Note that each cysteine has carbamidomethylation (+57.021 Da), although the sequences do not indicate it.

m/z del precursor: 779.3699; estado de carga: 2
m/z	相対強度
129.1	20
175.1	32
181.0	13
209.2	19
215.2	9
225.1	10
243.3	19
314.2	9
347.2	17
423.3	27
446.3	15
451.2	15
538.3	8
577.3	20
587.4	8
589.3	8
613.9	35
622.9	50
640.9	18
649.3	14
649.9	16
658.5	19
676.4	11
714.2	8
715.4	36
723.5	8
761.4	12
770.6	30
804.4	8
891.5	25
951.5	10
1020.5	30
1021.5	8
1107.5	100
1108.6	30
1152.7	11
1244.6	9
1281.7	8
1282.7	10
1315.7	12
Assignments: {"y1 +R": 175.1, "y3 +GD": 347.2, "y4 +V": 446.3, "y5 +M": 577.3, "y6 +V": 676.4, "y8 +NT": 891.5, "y9 +E": 1020.5, "y10 +S": 1107.5, "y11 +H": 1244.6, "y11++": 622.9, "y12 +A": 1315.7, "y12++": 658.5, "b2 +IE": 243.3, "b3 +A": 314.2, "b4 +H": 451.2, "b5 +S": 538.3, "y11-H2O++": 613.9, "b2-H2O": 225.1, "b6-H2O": 649.3, "a2": 215.2, "a4": 423.3, "prec-H2O++": 770.6, "y9 13C": 1021.5, "y10 13C": 1108.6}
Rank 1: IEAHSENTVMVGDR
Assignment confidence: 99%
Molecular formula: C63H104N20O24S | Share of listed intensity explained: 72% | Backbone bonds with an ion: 10 of 13 | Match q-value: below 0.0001

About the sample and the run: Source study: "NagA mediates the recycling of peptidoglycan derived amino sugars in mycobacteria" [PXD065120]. This sample is of Mycolicibacterium smegmatis origin. Sample conditions: material: whole cells; medium: Middlebrook 7H9; time: mid-exponential phase (OD600 0.8); genotype: wild type. Protease for the digest: trypsin. MS used: Orbitrap Fusion. MS2 resolution: low (0.5 m/z tolerance).